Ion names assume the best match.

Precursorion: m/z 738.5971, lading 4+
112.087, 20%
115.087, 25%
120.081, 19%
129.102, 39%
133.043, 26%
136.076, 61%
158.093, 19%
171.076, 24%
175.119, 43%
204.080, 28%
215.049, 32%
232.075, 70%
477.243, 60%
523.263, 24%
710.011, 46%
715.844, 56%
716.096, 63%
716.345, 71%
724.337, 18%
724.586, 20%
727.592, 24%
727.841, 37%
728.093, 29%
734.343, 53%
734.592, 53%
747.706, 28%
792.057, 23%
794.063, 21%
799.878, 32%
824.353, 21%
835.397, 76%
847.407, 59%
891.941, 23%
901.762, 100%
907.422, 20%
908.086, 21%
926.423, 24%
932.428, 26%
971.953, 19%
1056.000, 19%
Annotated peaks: 175.119 -> y1 +R | 523.263 -> y4 +YQG | 477.243 -> y11+++ | 710.011 -> y18+++ | 747.706 -> y19+++ +I | 232.075 -> b2 +AC(+57.02) | 824.353 -> b6 | 907.422 -> b22+++ | 926.423 -> b23+++ +G | 158.093 -> y1-NH3 | 799.878 -> y13-NH3++ | 835.397 -> y14-NH3++ | 891.941 -> y15-NH3++ | 971.953 -> y16-NH3++ | 1056.000 -> y18-NH3++ | 204.080 -> a2 | 734.343 -> p-NH3++++ | 112.087 -> imm. R-NH3 | 133.043 -> imm. C(cam) | 136.076 -> imm. Y | 734.592 -> p-NH3++++ isotope
Hits:
#1 AC(+57.02)YC(+57.02)RIPAC(+57.02)IAGERRYGTC(+57.02)IYQGR | high, 90%
Modified residues: carbamidomethylation on C2, carbamidomethylation on C4, carbamidomethylation on C9 and carbamidomethylation on C19; Theoretical neutral mass: 2950.3571 Da; Intensity explained: 52%; Source protein: Neutrophil defensin 1 (DEFA1, P59665); Residues: 65-88; Protein's organism: Homo sapiens; Residues whose order the peaks leave open: A1-C2, Y3-R5, P7-E13, R14-I20, Y21-Q22

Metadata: Species sampled: Homo sapiens. Sample details: method: Q Exactive, nanoUPLC C18, data-dependent MS/MS; material: archaeological dental calculus; extract: FASP tryptic peptides. The spectra were recorded with HCD fragmentation.